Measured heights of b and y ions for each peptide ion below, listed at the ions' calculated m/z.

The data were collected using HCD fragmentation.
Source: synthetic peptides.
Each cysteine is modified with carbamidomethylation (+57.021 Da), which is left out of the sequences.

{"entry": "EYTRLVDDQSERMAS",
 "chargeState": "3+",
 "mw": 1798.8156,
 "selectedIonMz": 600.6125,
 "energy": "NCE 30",
 "mz_array": [106.050, 177.087, 293.113, 464.229, 550.262, 593.271, 663.346, 680.303, 703.838, 746.855, 754.362, 762.414, 808.362, 812.375, 835.894, 847.894, 877.441, 923.389, 992.468, 1038.416],
 "intensity_array": [308, 96, 33, 154, 48, 347, 77, 999, 85, 132, 396, 161, 168, 103, 54, 187, 140, 128, 132, 210],
 "ion": ["y1", "y2", "b2", "y4", "b4", "y5", "b5", "y6", "y12^2", "b12^2", "y13^2", "b6", "y7", "b13^2", "y14^2", "b14^2", "b7", "y8", "b8", "y9"]}

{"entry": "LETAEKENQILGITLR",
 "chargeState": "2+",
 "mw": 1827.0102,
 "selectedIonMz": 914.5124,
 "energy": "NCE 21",
 "mz_array": [175.119, 243.134, 288.203, 344.182, 389.251, 415.219, 502.335, 544.261, 559.356, 642.885, 672.356, 707.407, 742.925, 785.524, 793.449, 801.399, 857.970, 1027.626, 1043.500, 1156.668, 1269.668, 1284.763, 1326.690, 1413.806, 1439.774, 1540.822, 1653.906],
 "intensity_array": [180, 69, 82, 51, 555, 59, 66, 230, 451, 205, 68, 100, 122, 138, 999, 209, 75, 237, 83, 406, 226, 193, 56, 83, 224, 26, 63],
 "ion": ["y1", "b2", "y2", "b3", "y3", "b4", "y4", "b5", "y5", "y11^2", "b6", "y12^2", "y13^2", "y7", "y14^2", "b7", "y15^2", "y9", "b9", "y10", "b11", "y11", "b12", "y12", "b13", "b14", "b15"]}

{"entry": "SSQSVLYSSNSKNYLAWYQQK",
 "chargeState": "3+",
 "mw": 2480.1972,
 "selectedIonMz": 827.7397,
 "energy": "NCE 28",
 "mz_array": [147.113, 175.071, 275.171, 303.130, 390.162, 403.230, 489.230, 566.293, 671.351, 752.373, 771.889, 815.405, 823.410, 858.921, 936.494, 940.452, 996.994, 1046.529, 1090.045, 1099.557, 1154.074, 1213.600, 1341.695, 1428.727, 1716.834],
 "intensity_array": [106, 76, 161, 64, 151, 58, 60, 373, 71, 265, 55, 123, 391, 438, 189, 710, 999, 306, 416, 90, 54, 138, 85, 60, 72],
 "ion": ["y1", "b2", "y2", "b3", "b4", "y3", "b5", "y4", "y10^2", "y5", "y12^2", "y13^2", "y6", "y14^2", "y7", "y15^2", "y16^2", "y17^2", "y18^2", "y8", "y19^2", "y9", "y10", "y11", "y14"]}

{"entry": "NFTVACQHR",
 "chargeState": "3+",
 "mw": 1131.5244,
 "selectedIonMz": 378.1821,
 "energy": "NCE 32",
 "mz_array": [156.593, 175.119, 262.119, 300.637, 312.178, 336.156, 385.690, 436.214, 440.236, 600.267, 671.304, 770.373],
 "intensity_array": [32, 403, 41, 183, 297, 524, 156, 44, 273, 409, 999, 104],
 "ion": ["y2^2", "y1", "b2", "y4^2", "y2", "y5^2", "y6^2", "y7^2", "y3", "y4", "y5", "y6"]}

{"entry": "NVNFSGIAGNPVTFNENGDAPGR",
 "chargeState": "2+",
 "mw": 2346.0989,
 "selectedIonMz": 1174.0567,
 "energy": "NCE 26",
 "mz_array": [175.119, 214.119, 328.162, 329.193, 400.230, 475.230, 562.262, 572.279, 619.283, 686.322, 687.326, 732.367, 803.405, 815.364, 929.407, 974.469, 1076.476, 1177.523, 1373.644, 1487.687, 1544.709, 1615.746, 1785.851, 1872.883],
 "intensity_array": [24, 142, 151, 412, 365, 95, 71, 76, 94, 104, 114, 218, 104, 94, 273, 188, 207, 487, 999, 138, 500, 522, 167, 87],
 "ion": ["y1", "b2", "b3", "y3", "y4", "b4", "b5", "y6", "b6", "y7", "y13^2", "b7", "b8", "y8", "y9", "b10", "y10", "y11", "y13", "y14", "y15", "y16", "y18", "y19"]}